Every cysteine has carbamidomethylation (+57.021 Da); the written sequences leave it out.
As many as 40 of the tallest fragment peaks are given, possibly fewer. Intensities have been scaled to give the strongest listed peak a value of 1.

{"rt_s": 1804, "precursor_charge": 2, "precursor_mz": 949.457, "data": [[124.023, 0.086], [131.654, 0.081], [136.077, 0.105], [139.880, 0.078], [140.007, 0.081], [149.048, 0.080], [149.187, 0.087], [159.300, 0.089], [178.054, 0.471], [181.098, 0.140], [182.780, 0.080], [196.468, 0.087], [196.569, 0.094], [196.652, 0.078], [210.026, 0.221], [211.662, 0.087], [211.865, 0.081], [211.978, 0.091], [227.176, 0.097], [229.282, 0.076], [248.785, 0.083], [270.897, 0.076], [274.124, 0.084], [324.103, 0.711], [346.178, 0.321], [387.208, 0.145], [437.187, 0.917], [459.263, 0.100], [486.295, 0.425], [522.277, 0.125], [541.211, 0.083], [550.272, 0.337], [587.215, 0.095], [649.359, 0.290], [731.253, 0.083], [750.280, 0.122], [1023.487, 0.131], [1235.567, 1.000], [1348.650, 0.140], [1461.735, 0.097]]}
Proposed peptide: YCIIIPDGMADYPIEK
Confidence in the match: 90%
Modified residues: only the fixed ones
Theoretical neutral mass: 1896.9002 Da
Matched intensity: 61%
Bond coverage: 7 of 15
Species: Kuenenia stuttgartiensis
Neutral mass: 1896.899 Da
Residues whose order the peaks leave open: Y1-C2, P6-D7, G8-D11, P13-K16
Ion assignments: Y immonium (136.08), int II (227.18), int CI (274.12), b2 (324.10), int CII (387.21), b3 (437.19), y4 (486.30), a4 (522.28), b4 (550.27), int PDGMAD (587.22), y5 (649.36), y9 (1023.49), y11 (1235.57), y12 (1348.65), y13 (1461.74)

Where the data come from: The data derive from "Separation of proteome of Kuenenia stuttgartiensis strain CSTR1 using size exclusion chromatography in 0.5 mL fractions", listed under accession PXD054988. The sample was taken from Candidatus Kuenenia stuttgartensis. French press lysis, SEC (Superdex 200, 100 mM ammonium bicarbonate), GAPDH internal standard, DTT/IAA, trypsin digestion, C18 desalting, nano-LC-MS/MS on Orbitrap Fusion, 60 min gradient. Sample details: run type: fraction series; strain: CSTR1; material: cell extract; extract: size exclusion fraction F18 (0.5 mL); fraction: F18. Proteins were proteolysed with trypsin. Fragmentation by HCD; spectra measured on Orbitrap Fusion.